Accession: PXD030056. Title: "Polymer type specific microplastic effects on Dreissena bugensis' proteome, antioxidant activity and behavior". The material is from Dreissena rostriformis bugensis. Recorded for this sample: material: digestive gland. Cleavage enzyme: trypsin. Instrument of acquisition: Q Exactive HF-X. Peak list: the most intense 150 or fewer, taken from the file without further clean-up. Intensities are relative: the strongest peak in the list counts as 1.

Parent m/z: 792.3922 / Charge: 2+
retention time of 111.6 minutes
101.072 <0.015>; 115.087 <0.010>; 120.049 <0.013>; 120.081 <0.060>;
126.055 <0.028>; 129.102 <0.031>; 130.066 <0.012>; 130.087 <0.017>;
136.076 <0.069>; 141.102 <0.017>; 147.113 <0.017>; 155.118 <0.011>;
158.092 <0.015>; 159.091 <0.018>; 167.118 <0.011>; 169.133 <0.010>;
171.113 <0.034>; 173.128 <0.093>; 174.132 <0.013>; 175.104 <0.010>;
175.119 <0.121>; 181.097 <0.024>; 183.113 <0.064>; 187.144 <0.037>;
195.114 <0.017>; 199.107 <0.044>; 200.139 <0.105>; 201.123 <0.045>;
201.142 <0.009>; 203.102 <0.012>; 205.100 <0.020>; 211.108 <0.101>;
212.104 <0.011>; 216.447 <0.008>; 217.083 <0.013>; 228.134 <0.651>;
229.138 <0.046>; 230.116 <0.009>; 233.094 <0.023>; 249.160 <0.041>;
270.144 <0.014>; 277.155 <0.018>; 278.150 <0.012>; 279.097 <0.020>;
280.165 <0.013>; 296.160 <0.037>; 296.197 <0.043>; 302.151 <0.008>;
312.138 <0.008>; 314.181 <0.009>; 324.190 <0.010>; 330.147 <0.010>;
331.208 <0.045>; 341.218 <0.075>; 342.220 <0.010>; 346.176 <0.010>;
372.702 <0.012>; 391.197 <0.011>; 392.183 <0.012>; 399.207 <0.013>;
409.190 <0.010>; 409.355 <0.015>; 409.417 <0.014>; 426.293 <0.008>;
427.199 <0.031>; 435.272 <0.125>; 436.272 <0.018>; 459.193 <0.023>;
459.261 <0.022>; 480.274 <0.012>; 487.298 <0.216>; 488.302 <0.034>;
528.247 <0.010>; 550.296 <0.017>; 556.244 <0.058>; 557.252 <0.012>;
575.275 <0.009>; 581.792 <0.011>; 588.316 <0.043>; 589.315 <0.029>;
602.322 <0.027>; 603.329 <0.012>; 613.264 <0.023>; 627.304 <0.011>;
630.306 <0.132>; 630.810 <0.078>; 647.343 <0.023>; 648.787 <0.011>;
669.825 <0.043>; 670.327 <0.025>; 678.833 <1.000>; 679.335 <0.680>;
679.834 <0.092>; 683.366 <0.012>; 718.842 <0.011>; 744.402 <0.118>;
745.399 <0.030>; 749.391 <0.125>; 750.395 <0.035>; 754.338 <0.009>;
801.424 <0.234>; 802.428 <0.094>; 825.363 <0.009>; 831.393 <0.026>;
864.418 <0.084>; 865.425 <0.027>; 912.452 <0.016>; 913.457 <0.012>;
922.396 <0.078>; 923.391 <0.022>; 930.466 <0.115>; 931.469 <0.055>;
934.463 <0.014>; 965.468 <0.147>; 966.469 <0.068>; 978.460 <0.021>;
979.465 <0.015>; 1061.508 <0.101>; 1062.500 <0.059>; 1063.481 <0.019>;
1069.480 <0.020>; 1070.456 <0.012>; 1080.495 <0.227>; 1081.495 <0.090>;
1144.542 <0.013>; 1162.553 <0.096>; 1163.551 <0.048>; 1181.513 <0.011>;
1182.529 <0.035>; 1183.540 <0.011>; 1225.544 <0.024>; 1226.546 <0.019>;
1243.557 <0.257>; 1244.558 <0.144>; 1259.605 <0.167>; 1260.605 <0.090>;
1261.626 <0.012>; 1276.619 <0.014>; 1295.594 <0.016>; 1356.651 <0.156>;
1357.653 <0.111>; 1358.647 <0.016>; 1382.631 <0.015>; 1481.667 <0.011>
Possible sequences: none found
Neutral mass: 1582.770 Da